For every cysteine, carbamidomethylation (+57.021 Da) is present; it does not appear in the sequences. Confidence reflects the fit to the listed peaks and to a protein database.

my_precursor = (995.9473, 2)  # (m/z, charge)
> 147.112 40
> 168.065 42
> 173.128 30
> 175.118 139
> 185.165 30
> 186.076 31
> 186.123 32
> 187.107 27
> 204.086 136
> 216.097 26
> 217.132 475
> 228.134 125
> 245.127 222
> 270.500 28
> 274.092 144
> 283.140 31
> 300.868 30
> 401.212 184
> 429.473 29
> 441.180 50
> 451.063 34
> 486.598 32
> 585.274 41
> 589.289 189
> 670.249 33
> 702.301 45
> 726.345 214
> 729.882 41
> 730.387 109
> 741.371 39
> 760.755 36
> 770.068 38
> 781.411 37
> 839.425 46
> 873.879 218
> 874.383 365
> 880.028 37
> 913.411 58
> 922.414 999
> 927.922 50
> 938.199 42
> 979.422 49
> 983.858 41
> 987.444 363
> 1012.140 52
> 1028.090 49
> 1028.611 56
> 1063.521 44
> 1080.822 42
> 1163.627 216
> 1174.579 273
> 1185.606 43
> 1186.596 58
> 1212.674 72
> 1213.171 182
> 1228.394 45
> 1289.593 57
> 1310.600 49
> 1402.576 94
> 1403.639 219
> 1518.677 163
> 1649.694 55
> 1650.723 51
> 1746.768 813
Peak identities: 175.118 -> y1 +R; 401.212 -> y3 +PE; 589.289 -> y5 +ST; 726.345 -> y6 +H; 839.425 -> y7 +L; 1174.579 -> y10 +STF; 1289.593 -> y11 +D; 1403.639 -> y12 +N; 1518.677 -> y13 +D; 1649.694 -> y14 +M; 1746.768 -> y15 +P; 873.879 -> y15++; 922.414 -> y16++ +P; 245.127 -> b2 +FP; 702.301 -> b6; 1402.576 -> b12; 913.411 -> y16-H2O++; 217.132 -> a2; 987.444 -> parent-NH3++; 441.180 -> internal PPMD; 670.249 -> internal PPMDND; 874.383 -> y15++ iso1
Peptide candidates:
* FPPMDNDSTFLHSTPER (99%)
Error: -4.5 ppm; Protein: TRAF family member-associated NF-kappa-B activator (TANK, Q92844)

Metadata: The sample analysed here came from Homo sapiens. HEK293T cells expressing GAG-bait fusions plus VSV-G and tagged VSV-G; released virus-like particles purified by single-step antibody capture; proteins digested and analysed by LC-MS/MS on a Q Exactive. Protease for the digest: trypsin. Fragmentation = HCD.